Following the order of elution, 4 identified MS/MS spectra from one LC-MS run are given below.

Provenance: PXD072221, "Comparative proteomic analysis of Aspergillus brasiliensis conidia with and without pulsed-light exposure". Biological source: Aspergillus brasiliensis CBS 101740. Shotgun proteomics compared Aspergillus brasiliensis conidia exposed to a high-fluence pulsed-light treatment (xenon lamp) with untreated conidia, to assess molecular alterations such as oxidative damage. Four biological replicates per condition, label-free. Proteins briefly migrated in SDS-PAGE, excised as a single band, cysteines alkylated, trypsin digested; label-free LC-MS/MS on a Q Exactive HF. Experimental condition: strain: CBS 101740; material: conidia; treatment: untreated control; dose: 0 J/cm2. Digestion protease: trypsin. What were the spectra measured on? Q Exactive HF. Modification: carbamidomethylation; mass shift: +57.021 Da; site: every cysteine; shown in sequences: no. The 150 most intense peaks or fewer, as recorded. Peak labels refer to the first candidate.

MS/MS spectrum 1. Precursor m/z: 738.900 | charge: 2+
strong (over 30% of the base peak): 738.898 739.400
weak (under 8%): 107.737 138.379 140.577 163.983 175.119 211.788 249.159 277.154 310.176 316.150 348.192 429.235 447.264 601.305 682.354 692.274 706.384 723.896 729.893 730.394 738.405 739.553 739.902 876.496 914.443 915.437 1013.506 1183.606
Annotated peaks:
175.119: y1 +R
601.305: y6
682.354: y13^2
277.154: b2 +LY
348.192: b3 +A
447.264: b4 +V
876.496: b8
914.443: y9-17
1013.506: y10-17
249.159: a2
729.893: p-18^2
738.898: p^2
730.394: p-18^2 isotope
739.400: p^2 isotope
739.902: p^2 2nd isotope
Candidates, best first:
#1 LYAVVSSRPGQSGR (confidence 90%)
Molecular formula: C63H105N21O20
Calculated mass: 1475.7845 Da
Intensity explained: 89%
Measured neutral mass: 1475.785 Da

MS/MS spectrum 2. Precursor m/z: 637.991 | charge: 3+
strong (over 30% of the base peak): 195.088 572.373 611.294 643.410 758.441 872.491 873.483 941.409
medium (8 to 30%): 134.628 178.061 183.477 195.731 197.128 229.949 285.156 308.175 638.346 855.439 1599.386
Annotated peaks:
572.373: y5
643.410: y6 +A
758.441: y7 +D
872.491: y8 +N
195.088: b2 +GH
308.175: b3 +L
611.294: b6 +TAM
941.409: b10
855.439: y8-17
Candidates, best first:
#1 GHLTAMTGDGVNDAPSLKK (confidence 90%)
Molecular formula: C80H134N24O28S
Calculated mass: 1910.9520 Da
Intensity explained: 68%
Measured neutral mass: 1910.951 Da

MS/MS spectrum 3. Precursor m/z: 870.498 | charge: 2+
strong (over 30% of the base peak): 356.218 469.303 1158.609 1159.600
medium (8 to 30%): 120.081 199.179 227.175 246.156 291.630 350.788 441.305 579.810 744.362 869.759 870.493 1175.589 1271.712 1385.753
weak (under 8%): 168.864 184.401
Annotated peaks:
246.156: y2 +AR
1158.609: y11
579.810: y11^2
227.175: b2 +IL
356.218: b3 +E
469.303: b4 +I
199.179: a2
441.305: a4
870.493: p^2
Candidates, best first:
#1 ILEIIPGKVSTEVDAR (confidence 90%)
Molecular formula: C77H134N20O25
Calculated mass: 1738.9829 Da
Intensity explained: 65%
Measured neutral mass: 1738.981 Da

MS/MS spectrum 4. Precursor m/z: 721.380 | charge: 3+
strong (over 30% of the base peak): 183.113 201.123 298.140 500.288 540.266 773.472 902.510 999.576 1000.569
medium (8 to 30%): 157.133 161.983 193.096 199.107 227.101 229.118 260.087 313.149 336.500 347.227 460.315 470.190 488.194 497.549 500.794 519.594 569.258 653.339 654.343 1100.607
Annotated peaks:
347.227: y3 +LSK
460.315: y4 +I
773.472: y7 +ALE
902.510: y8 +E
999.576: y9 +P
500.288: y9^2
1100.607: y10 +T
229.118: b2 +EV
488.194: b5 +SDG
298.140: b3-18
470.190: b5-18
569.258: b6-18
201.123: a2
199.107: TP internal
227.101: PE internal
260.087: SDG internal
540.266: PEALE internal
500.794: y9^2 isotope
Candidates, best first:
#1 EVSDGVIAAGYTPEALEILSK (confidence 90%)
Molecular formula: C96H156N22O34
Calculated mass: 2161.1154 Da
Intensity explained: 72%
Measured neutral mass: 2161.118 Da